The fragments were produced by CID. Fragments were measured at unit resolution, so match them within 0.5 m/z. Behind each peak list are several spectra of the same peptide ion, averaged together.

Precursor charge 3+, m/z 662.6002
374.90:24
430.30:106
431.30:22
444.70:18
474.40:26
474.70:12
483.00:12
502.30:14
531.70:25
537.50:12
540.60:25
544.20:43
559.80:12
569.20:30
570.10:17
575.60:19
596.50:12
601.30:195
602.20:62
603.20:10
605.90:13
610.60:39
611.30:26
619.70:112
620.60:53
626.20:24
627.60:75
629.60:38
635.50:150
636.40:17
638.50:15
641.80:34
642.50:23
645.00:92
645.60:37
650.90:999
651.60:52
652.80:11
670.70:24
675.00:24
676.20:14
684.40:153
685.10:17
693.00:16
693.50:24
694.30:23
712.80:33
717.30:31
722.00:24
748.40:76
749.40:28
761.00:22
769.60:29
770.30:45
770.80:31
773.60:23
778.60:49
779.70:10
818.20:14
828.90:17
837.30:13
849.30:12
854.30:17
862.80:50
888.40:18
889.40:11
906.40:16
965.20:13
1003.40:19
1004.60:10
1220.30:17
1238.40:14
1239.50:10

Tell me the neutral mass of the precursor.
The m/z less the proton mass (1.00728), all multiplied by 3, is 1984.779 Da.

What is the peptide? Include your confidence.
M(+15.99)M(+15.99)QFM(+15.99)TM(+15.99)DGTFGNPASR
Assignment confidence: 99%

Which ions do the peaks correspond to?
374.90 (y7^2) | 430.30 (y4) | 431.30 (y4 M+1) | 531.70 (b8-18^2) | 544.20 (y5) | 569.20 (b9^2) | 601.30 (y6) | 602.20 (y6 M+1) | 619.70 (b10^2) | 635.50 (y12^2) | 684.40 (b11-18^2) | 693.50 (b11^2) | 712.80 (b12-18^2) | 717.30 (b5) | 722.00 (b12^2) | 748.40 (y7) | 749.40 (y7 M+1) | 862.80 (b15^2)